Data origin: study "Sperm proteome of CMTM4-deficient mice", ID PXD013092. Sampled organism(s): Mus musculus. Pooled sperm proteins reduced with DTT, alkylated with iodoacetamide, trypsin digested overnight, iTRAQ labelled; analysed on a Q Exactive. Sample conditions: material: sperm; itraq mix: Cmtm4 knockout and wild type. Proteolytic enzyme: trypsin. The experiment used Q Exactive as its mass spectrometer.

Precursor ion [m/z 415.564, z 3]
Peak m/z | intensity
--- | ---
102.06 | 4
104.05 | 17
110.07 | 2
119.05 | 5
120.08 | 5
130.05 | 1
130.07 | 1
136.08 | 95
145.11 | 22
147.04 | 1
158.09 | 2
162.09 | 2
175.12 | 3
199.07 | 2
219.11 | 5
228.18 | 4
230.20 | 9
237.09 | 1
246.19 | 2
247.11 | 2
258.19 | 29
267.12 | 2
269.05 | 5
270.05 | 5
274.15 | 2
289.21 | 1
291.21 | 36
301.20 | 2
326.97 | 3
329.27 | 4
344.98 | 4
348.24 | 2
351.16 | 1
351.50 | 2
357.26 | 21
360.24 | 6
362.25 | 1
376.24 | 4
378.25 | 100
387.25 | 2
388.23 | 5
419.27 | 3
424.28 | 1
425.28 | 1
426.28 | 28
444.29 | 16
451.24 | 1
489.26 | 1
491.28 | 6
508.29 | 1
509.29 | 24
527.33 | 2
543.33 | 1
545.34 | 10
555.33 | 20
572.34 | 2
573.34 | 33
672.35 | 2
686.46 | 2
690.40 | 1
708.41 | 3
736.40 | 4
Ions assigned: imm E at 102.06, imm M at 104.05, imm Y at 136.08, whole tag at 145.11, a1 at 230.20, b1 at 258.19, y1 at 291.21, a2 at 329.27, b2 at 357.26, y2-H2O at 360.24, y2 at 378.25, b3-H2O at 426.28, b3 at 444.29, y3-H2O at 491.28, y3 at 509.29, a4 at 545.34, b4-H2O at 555.33, b4 at 573.34, y4 at 672.35, a5 at 708.41, b5 at 736.40
Plausible peptides: {"[+144.1021]-LVSEYMSK[+144.1021]": "99%"}
Monoisotopic mass: 1243.6726 Da
Intensity explained: 83%
Bonds covered: 7 of 7
Source protein: Alcohol dehydrogenase class-3 (Adh5, P28474)
Neutral mass: 1243.670 Da
Stretches of unproven order: none